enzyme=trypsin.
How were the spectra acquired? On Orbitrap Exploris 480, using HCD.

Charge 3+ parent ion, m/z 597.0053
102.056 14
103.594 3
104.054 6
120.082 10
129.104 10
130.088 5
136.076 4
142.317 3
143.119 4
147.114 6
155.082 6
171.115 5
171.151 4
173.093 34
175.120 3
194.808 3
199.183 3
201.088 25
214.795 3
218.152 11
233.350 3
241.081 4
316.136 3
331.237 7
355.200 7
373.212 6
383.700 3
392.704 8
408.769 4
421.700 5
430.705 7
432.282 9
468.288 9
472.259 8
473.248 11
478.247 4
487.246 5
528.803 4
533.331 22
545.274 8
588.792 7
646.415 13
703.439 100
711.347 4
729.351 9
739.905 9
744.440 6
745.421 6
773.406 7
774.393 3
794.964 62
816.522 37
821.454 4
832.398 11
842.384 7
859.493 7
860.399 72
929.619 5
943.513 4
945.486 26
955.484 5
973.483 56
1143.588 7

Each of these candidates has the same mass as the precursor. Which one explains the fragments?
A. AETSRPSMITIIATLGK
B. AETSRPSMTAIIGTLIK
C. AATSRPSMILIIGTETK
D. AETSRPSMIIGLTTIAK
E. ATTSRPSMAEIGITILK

The peptide is AETSRPSMIIGLTTIAK (D).

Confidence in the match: 0.99
Fragment matches: 102.056 [immonium E]; 104.054 [immonium M]; 129.104 [y1-H2O]; 130.088 [y1-NH3]; 143.119 [IG-CO internal]; 147.114 [y1]; 171.115 [IG internal]; 173.093 [a2]; 201.088 [b2]; 218.152 [y2]; 316.136 [PSM internal]; 331.237 [y3]; 373.212 [GLTT internal]; 408.769 [y8^2]; 421.700 [b8-H2O^2]; 430.705 [b8^2]; 432.282 [y4]; 478.247 [b9-H2O^2]; 487.246 [b9^2]; 533.331 [y5]; 545.274 [b5]; 646.415 [y6]; 703.439 [y7]; 711.347 [b7-H2O]; 729.351 [b7]; 744.440 [y14^2]; 794.964 [y15^2]; 816.522 [y8]; 832.398 [a8]; 842.384 [b8-H2O]; 859.493 [y16^2]; 860.399 [b8]; 929.619 [y9]; 945.486 [a9]; 955.484 [b9-H2O]; 973.483 [b9]; 1143.588 [b11]